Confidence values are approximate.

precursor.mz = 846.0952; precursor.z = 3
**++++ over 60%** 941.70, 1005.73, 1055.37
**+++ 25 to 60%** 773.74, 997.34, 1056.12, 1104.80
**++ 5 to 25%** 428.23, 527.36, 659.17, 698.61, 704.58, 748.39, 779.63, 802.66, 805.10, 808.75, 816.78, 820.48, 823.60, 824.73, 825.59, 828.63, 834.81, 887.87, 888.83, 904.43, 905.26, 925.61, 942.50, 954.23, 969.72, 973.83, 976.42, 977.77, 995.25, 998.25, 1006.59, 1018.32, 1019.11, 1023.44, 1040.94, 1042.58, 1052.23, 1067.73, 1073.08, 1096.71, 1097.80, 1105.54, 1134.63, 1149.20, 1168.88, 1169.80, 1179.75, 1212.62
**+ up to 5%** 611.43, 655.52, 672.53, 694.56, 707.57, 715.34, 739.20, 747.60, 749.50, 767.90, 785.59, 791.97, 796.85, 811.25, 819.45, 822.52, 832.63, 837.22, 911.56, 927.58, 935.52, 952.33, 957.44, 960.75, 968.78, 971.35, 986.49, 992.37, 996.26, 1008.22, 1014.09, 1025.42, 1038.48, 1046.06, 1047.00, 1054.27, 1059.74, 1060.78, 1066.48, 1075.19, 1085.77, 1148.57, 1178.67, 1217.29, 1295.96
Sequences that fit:
- ISQVVQWSNVAM[Oxidation]EIADK[Label:13C(6)15N(2)]WQNR[Label:13C(6)15N(4)] | 0.99
Modifications: oxidation on M12, a heavy SILAC label on K17 and a heavy SILAC label on R21 | Chemical formula: C98[13C]12H172N26[15N]6O34S | Monoisotopic mass: 2535.2659 Da | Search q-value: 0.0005 | Source protein: UPF0478 protein SAV1739 (SAV1739, Q99TC5) | Position in protein: 115-135 | Protein's organism: Staphylococcus aureus | Observed mass: 2535.264 Da | Stretches of unproven order: I1-S2, W7-S8, M12-I14, A15-R21
Peaks accounted for: b4 428.23 | b5 527.36 | b6 655.52 | y11^2 698.61 | y19^3 779.63 | y13^2 805.10 | y7 935.52 | y15^2 941.70 | y16^2 1005.73 | b9 1042.58 | y17^2 or b18^2 1055.37 | y18^2 1104.80 | y19^2 1168.88 | b11 1212.62

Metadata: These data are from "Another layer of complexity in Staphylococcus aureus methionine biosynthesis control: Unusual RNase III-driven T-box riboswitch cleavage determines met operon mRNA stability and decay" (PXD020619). Sample species: Staphylococcus aureus subsp. aureus str. Newman. The peptides result from digestion with trypsin. Fragmentation method: CID. MS2 resolution: low (0.5 m/z tolerance).